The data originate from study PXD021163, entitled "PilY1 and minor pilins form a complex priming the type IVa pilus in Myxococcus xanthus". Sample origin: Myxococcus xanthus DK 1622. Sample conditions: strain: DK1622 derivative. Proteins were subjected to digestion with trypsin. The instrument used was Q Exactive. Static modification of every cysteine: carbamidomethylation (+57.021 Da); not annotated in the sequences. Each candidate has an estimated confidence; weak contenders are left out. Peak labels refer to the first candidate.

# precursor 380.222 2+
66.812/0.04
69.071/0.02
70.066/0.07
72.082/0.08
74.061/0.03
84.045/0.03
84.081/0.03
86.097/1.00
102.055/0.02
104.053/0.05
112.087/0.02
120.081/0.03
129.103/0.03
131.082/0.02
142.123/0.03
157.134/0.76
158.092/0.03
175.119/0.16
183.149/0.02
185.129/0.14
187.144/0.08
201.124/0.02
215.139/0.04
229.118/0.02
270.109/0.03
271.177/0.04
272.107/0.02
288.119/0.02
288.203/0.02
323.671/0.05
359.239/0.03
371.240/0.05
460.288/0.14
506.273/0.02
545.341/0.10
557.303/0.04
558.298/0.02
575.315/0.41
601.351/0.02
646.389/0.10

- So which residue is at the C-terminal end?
  R = arginine.

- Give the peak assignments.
  y(1)	175.12
y(2)	288.20
y(3)	359.24
y(4)	460.29
y(5)	575.32
b(2)	185.13
y(1)-NH3	158.09
y(2)-NH3	271.18
y(5)-H2O	557.30
a(2)	157.13
internal ID-CO	201.12
internal ID	229.12
internal DTA-H2O	270.11
internal DTA	288.12
Imm-T	74.06
Imm-L/I	86.10
Imm-R-NH3	112.09

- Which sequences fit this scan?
  AIDTALR
Conf.: 98%

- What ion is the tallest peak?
  The ion Imm-L/I gives the peak at m/z 86.097; it corresponds to the immonium ion of leucine or isoleucine.